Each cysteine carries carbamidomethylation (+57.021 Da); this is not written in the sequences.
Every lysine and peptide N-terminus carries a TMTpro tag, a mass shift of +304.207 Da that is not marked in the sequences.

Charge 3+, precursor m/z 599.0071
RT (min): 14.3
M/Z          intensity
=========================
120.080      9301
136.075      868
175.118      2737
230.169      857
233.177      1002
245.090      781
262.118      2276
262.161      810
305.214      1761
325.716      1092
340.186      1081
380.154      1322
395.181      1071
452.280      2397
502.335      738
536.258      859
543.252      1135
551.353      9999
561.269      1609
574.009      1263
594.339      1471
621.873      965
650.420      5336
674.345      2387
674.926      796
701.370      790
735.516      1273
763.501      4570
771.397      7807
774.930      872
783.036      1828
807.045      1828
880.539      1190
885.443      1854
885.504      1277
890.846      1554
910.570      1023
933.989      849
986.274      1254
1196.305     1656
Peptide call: FVVLFNPLEQER
ID confidence: 0.99
Chemical formula: C78[13C]7H132N18[15N]2O22
Calculated monoisotopic mass: 1794.0001 Da
Cleavages seen: 9 of 11
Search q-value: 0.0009
Protein: Alpha-mannosidase 2x (MAN2A2, P49641)
Organism: Homo sapiens
Neutral mass: 1793.999 Da
Order not shown by the fragments: E9-E11
Fragment assignments: 120.080 -> immonium F, 175.118 -> y_1, 262.118 -> FN internal, 305.214 -> cleaved tag, 340.186 -> PLE internal, 452.280 -> b_1, 543.252 -> y_4-H2O, 551.353 -> b_2, 561.269 -> y_4, 650.420 -> b_3, 674.345 -> y_5, 763.501 -> b_4, 771.397 -> y_6, 885.443 -> y_7, 910.570 -> b_5

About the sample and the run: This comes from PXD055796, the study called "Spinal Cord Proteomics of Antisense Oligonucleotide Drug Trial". Sample: Homo sapiens. Sample details: run type: fraction series; material: spinal cord tissue; extract: high-pH reversed-phase peptide fraction; fraction: 25. The protease used was trypsin. Fragmentation: HCD; instrument: Orbitrap Astral.